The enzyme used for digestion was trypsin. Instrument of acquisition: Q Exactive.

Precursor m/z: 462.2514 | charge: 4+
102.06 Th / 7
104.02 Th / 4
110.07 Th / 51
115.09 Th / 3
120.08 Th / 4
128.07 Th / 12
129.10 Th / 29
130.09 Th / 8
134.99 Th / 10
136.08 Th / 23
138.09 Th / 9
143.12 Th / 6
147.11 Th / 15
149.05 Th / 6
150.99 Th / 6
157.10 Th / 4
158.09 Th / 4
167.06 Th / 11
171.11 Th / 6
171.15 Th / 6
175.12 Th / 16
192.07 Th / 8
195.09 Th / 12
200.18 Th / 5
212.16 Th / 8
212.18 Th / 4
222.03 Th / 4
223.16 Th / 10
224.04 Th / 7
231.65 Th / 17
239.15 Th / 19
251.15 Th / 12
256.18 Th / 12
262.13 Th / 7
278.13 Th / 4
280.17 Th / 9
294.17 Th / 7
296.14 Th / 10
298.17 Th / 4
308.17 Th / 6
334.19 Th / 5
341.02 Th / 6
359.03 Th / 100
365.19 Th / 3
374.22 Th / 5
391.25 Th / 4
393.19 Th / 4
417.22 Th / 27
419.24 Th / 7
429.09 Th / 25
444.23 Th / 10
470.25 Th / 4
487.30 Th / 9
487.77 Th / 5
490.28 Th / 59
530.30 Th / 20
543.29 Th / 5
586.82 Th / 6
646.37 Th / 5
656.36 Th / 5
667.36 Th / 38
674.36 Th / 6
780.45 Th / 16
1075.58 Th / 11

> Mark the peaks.
m/z 175.12: y1 +R
m/z 417.22: y4 +GNA
m/z 530.30: y5 +I
m/z 667.36: y6 +H
m/z 334.19: y6^2
m/z 780.45: y7 +L
m/z 487.77: y9^2 +GH
m/z 1075.58: y10 +T
m/z 586.82: y11^2 +P
m/z 256.18: b2 +VR
m/z 419.24: b3 +Y
m/z 490.28: b4 +A
m/z 294.17: b5^2 +P
m/z 674.36: b6 +S
m/z 158.09: y1-NH3
m/z 239.15: b2-NH3
m/z 656.36: b6-H2O
m/z 391.25: a3
m/z 646.37: a6
m/z 143.12: int(IG-CO)
m/z 171.11: int(IG)
m/z 195.09: int(GH)
m/z 223.16: int(HL-CO)
m/z 251.15: int(HL)
m/z 278.13: int(TGH-H2O)
m/z 296.14: int(TGH)
m/z 308.17: int(GHL)
m/z 393.19: int(PTGH)
m/z 110.07: imm(H)
m/z 136.08: imm(Y)

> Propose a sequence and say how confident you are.
  VRYAPSPTGHLHIGNAR - 0.99

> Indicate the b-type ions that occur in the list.
b2, b3, b4, b5 and b6.

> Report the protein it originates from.
Glutamate--tRNA ligase (gltX, P22250), residues 7 to 23.

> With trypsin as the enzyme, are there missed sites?
1 (after R2).